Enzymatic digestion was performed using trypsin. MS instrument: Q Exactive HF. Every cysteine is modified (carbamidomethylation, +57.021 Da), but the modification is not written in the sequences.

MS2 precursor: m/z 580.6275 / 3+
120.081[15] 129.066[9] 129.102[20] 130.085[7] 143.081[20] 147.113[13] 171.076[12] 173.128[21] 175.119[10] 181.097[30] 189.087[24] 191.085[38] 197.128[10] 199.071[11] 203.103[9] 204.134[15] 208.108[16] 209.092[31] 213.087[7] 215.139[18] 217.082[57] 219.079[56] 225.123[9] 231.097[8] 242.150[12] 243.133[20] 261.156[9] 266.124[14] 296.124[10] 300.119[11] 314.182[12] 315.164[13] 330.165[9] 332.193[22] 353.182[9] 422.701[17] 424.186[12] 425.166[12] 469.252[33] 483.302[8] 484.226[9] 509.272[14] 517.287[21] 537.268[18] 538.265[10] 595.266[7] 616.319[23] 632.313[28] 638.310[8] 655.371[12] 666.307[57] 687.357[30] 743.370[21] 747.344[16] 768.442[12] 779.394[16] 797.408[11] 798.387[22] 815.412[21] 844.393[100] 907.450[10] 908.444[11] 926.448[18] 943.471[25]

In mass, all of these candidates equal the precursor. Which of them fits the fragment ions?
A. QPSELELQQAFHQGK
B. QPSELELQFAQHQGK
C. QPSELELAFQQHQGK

QPSELELQQAFHQGK, option A. b and y ions that find a matching peak: 9 for A, 7 for B and 6 for C.

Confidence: 99%
Assignments:
- 120.081: imm. F
- 129.102: y1-H2O
- 130.085: y1-NH3
- 147.113: y1
- 204.134: y2
- 208.108: b2-H2O
- 209.092: b2-NH3
- 296.124: b3-NH3
- 314.182: y3-H2O
- 315.164: y3-NH3
- 330.165: internal SEL
- 332.193: y3
- 424.186: b4-H2O
- 425.166: b4-NH3
- 469.252: y4
- 537.268: b5-H2O
- 616.319: y5
- 666.307: b6-H2O
- 687.357: y6
- 779.394: b7-H2O
- 797.408: b7
- 798.387: y7-NH3
- 815.412: y7
- 907.450: b8-H2O
- 908.444: b8-NH3
- 926.448: y8-NH3
- 943.471: y8